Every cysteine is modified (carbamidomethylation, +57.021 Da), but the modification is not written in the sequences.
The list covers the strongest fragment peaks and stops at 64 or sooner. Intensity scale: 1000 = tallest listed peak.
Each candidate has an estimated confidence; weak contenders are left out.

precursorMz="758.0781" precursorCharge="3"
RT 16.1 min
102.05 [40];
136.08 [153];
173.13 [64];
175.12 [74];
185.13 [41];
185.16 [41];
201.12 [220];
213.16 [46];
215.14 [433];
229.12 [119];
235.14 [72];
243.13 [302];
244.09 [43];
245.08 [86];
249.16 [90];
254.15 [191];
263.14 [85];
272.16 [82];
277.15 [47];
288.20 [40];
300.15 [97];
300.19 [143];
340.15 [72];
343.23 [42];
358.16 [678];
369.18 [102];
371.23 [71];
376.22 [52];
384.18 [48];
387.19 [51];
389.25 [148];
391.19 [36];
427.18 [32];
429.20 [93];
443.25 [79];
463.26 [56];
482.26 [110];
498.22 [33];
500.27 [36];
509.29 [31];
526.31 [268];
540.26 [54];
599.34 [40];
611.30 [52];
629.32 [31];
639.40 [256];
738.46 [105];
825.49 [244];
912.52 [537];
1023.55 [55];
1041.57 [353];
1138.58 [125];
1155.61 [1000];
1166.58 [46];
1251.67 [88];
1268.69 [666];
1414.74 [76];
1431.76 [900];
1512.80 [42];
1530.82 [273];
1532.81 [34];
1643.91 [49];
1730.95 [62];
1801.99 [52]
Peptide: LEDLASLVYLNESSVLHTLR - 99%
PTMs: none | Theoretical neutral mass: 2271.2111 Da | Explained intensity: 92% | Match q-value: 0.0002 | Measured neutral mass: 2271.212 Da
Fragment annotation: 102.05 [immonium E] | 136.08 [immonium Y] | 173.13 [int SL-CO] | 175.12 [y1] | 185.13 [int LA] | 185.16 [int LV-CO] | 201.12 [int SL] | 213.16 [int LV] | 215.14 [a2] | 229.12 [int DL] | 235.14 [int VY-CO] | 243.13 [b2] | 244.09 [int NE] | 245.08 [int ED] | 249.16 [int YL-CO] | 254.15 [int LAS-H2O] | 263.14 [int VY] | 272.16 [int LAS] | 277.15 [int YL] | 288.20 [y2] | 300.15 [int DLA] | 300.19 [int SLV] | 340.15 [b3-H2O] | 358.16 [b3] | 371.23 [int ASLV] | 376.22 [int LVY] | 387.19 [int DLAS] | 389.25 [y3] | 429.20 [int EDLA] | 463.26 [int SLVY] | 509.29 [y4-NH3] | 526.31 [y4] | 611.30 [b6-H2O] | 629.32 [b6] | 639.40 [y5] | 738.46 [y6] | 825.49 [y7] | 912.52 [y8] | 1023.55 [y9-H2O] | 1041.57 [y9] | 1138.58 [y10-NH3] | 1155.61 [y10] | 1251.67 [y11-NH3] | 1268.69 [y11] | 1414.74 [y12-NH3] | 1431.76 [y12] | 1530.82 [y13] | 1643.91 [y14] | 1730.95 [y15] | 1801.99 [y16]

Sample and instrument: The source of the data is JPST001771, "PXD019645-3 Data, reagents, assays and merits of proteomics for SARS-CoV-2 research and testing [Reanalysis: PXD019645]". The sample: material: cells. Cleaved with trypsin. The mass spectrometer was Orbitrap Fusion Lumos.